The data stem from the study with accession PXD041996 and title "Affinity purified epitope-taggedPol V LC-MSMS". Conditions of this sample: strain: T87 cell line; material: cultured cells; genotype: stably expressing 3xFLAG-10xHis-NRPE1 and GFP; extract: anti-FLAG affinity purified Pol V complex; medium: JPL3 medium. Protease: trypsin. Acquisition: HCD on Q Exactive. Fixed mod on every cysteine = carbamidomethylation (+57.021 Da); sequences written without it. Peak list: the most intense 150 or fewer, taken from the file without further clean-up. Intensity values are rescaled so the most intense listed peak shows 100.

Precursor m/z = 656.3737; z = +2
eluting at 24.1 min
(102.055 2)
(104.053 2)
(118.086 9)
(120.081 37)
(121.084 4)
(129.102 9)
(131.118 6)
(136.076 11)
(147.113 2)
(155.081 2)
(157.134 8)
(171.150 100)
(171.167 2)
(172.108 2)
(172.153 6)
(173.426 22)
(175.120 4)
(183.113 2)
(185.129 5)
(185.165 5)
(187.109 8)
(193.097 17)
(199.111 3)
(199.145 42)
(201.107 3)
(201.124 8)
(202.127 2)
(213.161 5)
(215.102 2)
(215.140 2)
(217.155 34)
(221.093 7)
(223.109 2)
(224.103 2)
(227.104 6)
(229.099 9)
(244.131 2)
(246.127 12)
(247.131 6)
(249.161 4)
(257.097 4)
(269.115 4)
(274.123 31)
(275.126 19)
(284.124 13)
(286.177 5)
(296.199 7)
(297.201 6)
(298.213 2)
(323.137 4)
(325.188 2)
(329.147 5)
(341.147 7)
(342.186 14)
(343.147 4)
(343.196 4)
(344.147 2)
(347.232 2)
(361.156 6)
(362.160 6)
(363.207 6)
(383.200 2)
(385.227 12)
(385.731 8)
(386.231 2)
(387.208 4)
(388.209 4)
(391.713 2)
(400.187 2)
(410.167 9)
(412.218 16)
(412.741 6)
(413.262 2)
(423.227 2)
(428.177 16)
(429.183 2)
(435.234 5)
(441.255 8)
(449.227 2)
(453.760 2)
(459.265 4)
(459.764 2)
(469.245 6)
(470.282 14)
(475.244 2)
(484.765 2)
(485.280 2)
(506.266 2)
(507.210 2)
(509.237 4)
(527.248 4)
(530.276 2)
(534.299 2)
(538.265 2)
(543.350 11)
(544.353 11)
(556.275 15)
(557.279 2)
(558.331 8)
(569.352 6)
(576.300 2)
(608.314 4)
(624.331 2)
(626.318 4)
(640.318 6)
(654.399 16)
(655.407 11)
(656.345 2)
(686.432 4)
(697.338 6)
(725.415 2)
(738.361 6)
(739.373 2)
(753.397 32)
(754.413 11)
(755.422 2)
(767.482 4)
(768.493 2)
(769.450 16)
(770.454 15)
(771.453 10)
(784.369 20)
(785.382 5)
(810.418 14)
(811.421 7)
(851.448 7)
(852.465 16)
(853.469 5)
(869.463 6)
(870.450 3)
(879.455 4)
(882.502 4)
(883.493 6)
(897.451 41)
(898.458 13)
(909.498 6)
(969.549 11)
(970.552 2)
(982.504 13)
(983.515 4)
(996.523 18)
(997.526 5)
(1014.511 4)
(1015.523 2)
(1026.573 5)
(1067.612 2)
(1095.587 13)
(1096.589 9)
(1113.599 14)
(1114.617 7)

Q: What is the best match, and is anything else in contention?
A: {"VVSGPGEKPMIVV": "99%"}

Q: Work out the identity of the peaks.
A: 171.15: a2, 199.15: b2, 217.16: y2, 412.22: int PGEK, 342.19: int PMI, 1113.60: y11, 470.28: int KPMI, 1095.59: b11, 982.50: b10, 284.12: int PGE, 969.55: y9, 754.41: b8, 118.09: y1, 1096.59: b11 M+1, 558.33: y5, 441.26: int PMIV, 341.15: int GPGE, 640.32: int PGEKPM, 172.15: a2 M+1, 286.18: b3, 1026.57: y10, 626.32: b7, 608.31: b7-H2O, 686.43: y6, 343.20: b4, 983.52: b10 M+1, 485.28: y9++, 325.19: b4-H2O, 970.55: y9 M+1, 755.42: b8 M+1, 244.13: int VSG, 104.05: immonium M, 102.06: immonium E

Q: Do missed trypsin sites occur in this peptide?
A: None were missed.

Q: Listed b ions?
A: b2, b3, b4, b7, b8, b10 and b11.